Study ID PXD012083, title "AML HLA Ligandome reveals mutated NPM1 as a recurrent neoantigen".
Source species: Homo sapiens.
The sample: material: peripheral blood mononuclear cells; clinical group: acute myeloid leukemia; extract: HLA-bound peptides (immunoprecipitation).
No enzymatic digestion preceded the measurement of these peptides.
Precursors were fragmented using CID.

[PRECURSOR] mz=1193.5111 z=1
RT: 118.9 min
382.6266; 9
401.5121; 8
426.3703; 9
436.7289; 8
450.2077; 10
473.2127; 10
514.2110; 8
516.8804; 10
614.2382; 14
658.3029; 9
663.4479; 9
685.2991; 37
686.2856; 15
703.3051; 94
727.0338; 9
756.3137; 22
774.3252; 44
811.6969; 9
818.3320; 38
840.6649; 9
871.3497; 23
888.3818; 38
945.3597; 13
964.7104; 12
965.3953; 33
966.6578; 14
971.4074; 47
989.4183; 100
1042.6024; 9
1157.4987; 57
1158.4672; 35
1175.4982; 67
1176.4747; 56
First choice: EVFDPDANTW
How sure: 0.99
Not ruled out: none found
Modifications: none
Precursor error: +0.1 ppm
Share of listed intensity explained: 71%
Cleavages seen: 6 of 9
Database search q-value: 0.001
Protein: Kelch-like protein 20 (KLHL20, Q9Y2M5)
Location: 572-581
Taxon: Homo sapiens
Observed mass: 1192.504 Da
Ion assignments:
m/z 989.4183: b9
m/z 703.3051: b6
m/z 1175.4982: precursor-H2O
m/z 1176.4747: precursor-NH3
m/z 971.4074: b9-H2O
m/z 774.3252: b7
m/z 888.3818: b8
m/z 818.3320: y7
m/z 685.2991: y6-H2O
m/z 965.3953: y8
m/z 871.3497: b8-NH3
m/z 756.3137: b7-H2O
m/z 686.2856: y6-NH3
m/z 473.2127: y4-H2O